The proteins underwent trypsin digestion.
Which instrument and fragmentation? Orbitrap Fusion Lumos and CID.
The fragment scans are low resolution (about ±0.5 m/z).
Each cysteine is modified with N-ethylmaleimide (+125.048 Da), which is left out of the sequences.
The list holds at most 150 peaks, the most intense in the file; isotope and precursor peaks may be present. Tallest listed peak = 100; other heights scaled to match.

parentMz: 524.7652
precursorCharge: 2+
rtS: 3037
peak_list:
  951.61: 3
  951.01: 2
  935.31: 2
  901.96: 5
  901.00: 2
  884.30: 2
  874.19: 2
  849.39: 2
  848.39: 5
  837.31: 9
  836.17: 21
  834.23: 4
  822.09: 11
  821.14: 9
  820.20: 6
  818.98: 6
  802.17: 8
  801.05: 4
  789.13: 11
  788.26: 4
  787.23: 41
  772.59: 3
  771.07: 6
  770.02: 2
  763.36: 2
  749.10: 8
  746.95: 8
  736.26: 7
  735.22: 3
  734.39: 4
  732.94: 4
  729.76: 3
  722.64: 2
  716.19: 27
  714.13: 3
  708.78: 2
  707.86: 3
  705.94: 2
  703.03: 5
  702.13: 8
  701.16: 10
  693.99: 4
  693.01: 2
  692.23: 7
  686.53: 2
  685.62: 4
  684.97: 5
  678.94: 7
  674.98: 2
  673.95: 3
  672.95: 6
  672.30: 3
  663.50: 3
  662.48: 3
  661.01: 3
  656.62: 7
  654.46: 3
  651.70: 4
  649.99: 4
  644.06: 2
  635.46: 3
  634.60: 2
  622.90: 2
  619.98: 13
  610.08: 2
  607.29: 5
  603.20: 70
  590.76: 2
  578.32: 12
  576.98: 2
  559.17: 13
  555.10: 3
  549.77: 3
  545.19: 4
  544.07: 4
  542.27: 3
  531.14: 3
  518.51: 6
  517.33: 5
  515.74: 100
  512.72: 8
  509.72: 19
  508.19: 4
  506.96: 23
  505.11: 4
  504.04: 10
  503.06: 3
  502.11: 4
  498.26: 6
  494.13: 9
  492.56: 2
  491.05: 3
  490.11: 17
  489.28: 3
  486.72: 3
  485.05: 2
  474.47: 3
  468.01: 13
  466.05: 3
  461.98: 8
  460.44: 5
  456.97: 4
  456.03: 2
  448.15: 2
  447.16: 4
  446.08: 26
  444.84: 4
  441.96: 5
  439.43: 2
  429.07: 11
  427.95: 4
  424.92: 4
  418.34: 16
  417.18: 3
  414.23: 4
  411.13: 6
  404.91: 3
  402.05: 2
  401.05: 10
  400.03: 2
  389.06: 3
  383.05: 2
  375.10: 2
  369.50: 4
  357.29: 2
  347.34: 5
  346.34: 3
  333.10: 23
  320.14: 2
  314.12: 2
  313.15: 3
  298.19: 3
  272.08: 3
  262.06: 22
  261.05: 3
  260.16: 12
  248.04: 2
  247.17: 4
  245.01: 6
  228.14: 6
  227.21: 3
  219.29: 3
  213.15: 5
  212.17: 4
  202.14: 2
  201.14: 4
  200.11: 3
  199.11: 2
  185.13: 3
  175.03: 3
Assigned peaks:
175.03  y1
490.11  y3
603.20  y4
716.19  y5
333.10  b3
446.08  b4
559.17  b5
429.07  b4-NH3
262.06  y2 or b2
787.23  y6 or b6
515.74  parent-H2O++
447.16  b4 isotope
491.05  y3 isotope
Best match: FNAILCSR, high
Calculated monoisotopic mass: 1047.5172 Da
Cleavages seen: 4 of 7
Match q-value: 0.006
Source protein: Annexin A11 (Anxa11, P97384)
Protein positions: 377-384
Neutral mass: 1047.516 Da
Stretches of unproven order: F1-A3, C6-S7